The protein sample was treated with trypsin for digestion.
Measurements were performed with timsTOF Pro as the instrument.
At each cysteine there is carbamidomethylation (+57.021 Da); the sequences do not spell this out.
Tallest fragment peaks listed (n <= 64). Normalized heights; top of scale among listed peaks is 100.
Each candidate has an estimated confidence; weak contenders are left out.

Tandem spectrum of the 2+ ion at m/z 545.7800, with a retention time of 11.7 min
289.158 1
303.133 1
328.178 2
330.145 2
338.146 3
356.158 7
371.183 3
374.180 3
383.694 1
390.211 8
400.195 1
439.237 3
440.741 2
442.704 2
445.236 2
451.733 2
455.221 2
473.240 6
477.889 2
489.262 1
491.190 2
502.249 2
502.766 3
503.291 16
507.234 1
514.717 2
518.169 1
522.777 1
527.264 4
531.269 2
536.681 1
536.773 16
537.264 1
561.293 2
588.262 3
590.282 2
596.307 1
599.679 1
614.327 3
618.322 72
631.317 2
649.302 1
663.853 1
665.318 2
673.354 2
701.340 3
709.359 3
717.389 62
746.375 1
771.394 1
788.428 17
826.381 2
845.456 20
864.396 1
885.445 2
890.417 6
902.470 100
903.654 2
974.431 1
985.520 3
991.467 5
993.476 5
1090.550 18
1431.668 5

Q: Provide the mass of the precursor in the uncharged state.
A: Neutral mass: 1089.545 Da; formula: (m/z − 1.00728) × 2.

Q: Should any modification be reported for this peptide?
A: No modifications to list.

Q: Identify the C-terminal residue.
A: Arginine, symbol R.

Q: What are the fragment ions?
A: 902.470 y10; 618.322 y6; 717.389 y7; 845.456 y9; 1090.550 p; 788.428 y8; 503.291 y5; 536.773 p-H2O^2+; 390.211 y4; 356.158 b5-H2O; 473.240 b6; 588.262 b7; 985.520 y11-H2O; 701.340 b8; 455.221 b6-H2O; 673.354 a8; 885.445 y10-NH3; 451.733 y10^2+; 289.158 y3; 771.394 y8-NH3; 303.133 b4; 537.264 p-NH3^2+

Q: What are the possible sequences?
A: STGGAVDITGGR
Est. probability: 0.99

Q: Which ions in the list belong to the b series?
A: b4, b6, b7 and b8.